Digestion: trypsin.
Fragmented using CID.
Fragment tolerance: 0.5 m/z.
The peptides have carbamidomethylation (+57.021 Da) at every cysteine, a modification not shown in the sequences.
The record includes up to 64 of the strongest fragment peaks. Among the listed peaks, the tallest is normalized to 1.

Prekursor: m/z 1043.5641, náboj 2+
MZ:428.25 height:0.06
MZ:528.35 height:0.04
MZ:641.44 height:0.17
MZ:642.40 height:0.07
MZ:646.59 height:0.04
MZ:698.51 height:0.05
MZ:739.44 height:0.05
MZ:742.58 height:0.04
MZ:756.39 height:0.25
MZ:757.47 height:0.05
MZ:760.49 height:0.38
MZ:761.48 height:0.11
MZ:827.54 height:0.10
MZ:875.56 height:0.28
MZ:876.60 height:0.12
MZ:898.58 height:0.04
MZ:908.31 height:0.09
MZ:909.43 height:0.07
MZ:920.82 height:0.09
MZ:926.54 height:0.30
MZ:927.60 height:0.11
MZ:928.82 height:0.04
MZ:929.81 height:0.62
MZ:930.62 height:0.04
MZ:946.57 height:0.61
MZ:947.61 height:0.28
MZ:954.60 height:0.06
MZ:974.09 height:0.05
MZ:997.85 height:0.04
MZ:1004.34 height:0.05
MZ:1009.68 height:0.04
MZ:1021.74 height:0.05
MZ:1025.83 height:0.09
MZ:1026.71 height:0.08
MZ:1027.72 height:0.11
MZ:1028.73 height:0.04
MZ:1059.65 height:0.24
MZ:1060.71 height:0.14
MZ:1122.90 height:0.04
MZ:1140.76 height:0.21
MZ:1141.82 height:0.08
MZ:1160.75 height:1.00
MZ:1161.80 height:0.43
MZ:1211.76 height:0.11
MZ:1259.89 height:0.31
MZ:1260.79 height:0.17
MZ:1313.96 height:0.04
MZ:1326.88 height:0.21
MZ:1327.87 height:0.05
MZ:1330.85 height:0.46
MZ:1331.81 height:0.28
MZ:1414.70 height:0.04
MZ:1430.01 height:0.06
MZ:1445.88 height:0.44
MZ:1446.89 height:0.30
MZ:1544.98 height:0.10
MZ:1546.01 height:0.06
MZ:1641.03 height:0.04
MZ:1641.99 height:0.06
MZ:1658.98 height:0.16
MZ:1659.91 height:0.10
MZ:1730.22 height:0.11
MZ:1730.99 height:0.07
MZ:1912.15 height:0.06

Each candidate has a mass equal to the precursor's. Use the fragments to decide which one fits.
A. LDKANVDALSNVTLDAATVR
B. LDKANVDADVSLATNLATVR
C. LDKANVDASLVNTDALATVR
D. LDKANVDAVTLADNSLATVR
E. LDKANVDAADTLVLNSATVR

Answer D: LDKANVDAVTLADNSLATVR.

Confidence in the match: 99%
Marked peaks:
ion	m/z
b6	641.44
b6 13C	642.40
y6	646.59
b7-NH3	739.44
y7-H2O	742.58
b7	756.39
b7 13C	757.47
y7	760.49
y7 13C	761.48
b8	827.54
y8	875.56
y8 13C	876.60
a9	898.58
y18-H2O(2+)	920.82
b9	926.54
b9 13C	927.60
y18(2+)	929.81
y9	946.57
y9 13C	947.61
b10-H2O	1009.68
b10	1027.72
b10 13C	1028.73
y10	1059.65
y10 13C	1060.71
b11	1140.76
b11 13C	1141.82
y11	1160.75
y11 13C	1161.80
b12	1211.76
y12	1259.89
y12 13C	1260.79
b13	1326.88
b13 13C	1327.87
y13	1330.85
y13 13C	1331.81
y14	1445.88
y14 13C	1446.89
y15	1544.98
y15 13C	1546.01
y16-NH3	1641.99
y16	1658.98
y16 13C	1659.91
b19	1912.15